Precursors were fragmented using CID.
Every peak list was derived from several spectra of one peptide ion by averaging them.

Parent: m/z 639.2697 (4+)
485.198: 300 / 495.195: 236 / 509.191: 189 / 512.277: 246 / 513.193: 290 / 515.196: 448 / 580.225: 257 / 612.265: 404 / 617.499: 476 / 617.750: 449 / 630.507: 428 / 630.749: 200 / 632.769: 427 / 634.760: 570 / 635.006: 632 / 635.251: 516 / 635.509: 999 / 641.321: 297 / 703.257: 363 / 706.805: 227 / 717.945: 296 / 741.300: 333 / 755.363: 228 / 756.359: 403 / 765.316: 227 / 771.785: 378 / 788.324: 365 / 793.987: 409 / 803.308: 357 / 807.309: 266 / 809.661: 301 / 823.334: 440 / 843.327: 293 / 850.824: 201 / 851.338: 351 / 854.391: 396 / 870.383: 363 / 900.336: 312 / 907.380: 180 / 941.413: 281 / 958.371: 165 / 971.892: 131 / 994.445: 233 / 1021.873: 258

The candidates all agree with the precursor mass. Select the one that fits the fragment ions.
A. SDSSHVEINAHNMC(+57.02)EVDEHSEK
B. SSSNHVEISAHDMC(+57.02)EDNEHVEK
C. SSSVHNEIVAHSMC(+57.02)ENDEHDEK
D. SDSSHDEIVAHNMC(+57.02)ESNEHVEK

Choose B, SSSNHVEISAHDMC(+57.02)EDNEHVEK.

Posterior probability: 99%
Matched peaks:
a5: 485.20
b5-H2O: 495.20
y4: 512.28
b5: 513.19
y9^2: 580.23
b6: 612.27
y21^4: 617.50
y21^4 13C: 617.75
b12^2: 632.77
prec-H2O^4: 634.76
prec-NH3^4: 635.01
prec-NH3^4 13C: 635.25
prec-NH3^4 13C2: 635.51
y5: 641.32
y11^2: 703.26
b7: 741.30
y6: 755.36
y12^2: 771.79
y20^3: 793.99
b21^3: 803.31
y13^2: 807.31
y14^2: 850.82
y14^2 13C: 851.34
b8: 854.39
y7: 870.38
b16^2: 900.34
y15^2: 907.38
b9: 941.41
y16^2: 971.89
b10-H2O: 994.45
b18^2: 1021.87